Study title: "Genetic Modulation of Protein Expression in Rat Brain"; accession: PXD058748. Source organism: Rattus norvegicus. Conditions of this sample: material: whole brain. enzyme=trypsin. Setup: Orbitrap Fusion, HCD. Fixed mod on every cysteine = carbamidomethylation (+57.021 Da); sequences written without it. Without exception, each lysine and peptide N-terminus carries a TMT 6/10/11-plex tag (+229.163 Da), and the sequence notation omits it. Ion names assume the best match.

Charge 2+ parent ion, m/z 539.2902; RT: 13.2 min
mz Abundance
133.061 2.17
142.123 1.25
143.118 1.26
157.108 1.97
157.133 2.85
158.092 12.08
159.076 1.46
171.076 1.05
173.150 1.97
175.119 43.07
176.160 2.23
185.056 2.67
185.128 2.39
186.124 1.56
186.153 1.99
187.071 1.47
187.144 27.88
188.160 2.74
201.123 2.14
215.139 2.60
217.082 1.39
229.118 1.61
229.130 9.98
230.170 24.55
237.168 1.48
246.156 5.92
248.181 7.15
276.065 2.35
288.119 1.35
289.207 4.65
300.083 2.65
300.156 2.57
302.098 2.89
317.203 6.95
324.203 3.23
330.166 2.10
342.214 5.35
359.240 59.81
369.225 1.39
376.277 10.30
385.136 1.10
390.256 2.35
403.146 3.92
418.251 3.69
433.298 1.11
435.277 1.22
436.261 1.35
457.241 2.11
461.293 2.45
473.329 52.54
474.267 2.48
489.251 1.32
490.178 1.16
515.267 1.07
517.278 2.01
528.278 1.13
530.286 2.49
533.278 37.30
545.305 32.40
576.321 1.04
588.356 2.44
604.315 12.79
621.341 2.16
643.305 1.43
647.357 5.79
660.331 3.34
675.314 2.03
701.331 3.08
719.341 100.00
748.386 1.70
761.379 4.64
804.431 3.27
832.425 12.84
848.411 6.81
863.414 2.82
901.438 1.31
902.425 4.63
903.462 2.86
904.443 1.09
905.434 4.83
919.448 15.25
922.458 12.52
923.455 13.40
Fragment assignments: 175.119 -> y1; 246.156 -> y2; 359.240 -> y3; 474.267 -> y4; 545.305 -> y5; 660.331 -> y6; 761.379 -> y7; 317.203 -> b1; 418.251 -> b2; 533.278 -> b3; 604.315 -> b4; 719.341 -> b5; 832.425 -> b6; 903.462 -> b7; 157.108 -> y1-H2O; 158.092 -> y1-NH3; 229.130 -> y2-NH3; 342.214 -> y3-NH3; 457.241 -> y4-NH3; 528.278 -> y5-NH3; 643.305 -> y6-NH3; 515.267 -> b3-H2O; 701.331 -> b5-H2O; 289.207 -> a1; 390.256 -> a2; 576.321 -> a4; 804.431 -> a6; 530.286 -> prec-H2O++; 157.133 -> internal-LA-CO; 159.076 -> internal-DA-CO; 185.128 -> internal-LA; 187.071 -> internal-DA; 201.123 -> internal-DL-CO; 217.082 -> internal-TD; 229.118 -> internal-DL; 288.119 -> internal-TDA; 300.156 -> internal-ADL; 302.098 -> internal-DAD; 403.146 -> internal-TDAD; 230.170 -> cleaved tag
Candidates, best first: {"STDADLAR": "99%"}
Modified residues: only the fixed ones
Intensity explained: 66%
Bond coverage: 7 of 7
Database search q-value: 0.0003
Protein match: C-Maf-inducing protein (Cmip, A0A0G2JYB9)
Location: 647-654
Precursor neutral mass: 1076.566 Da
Residues the ladder does not order: none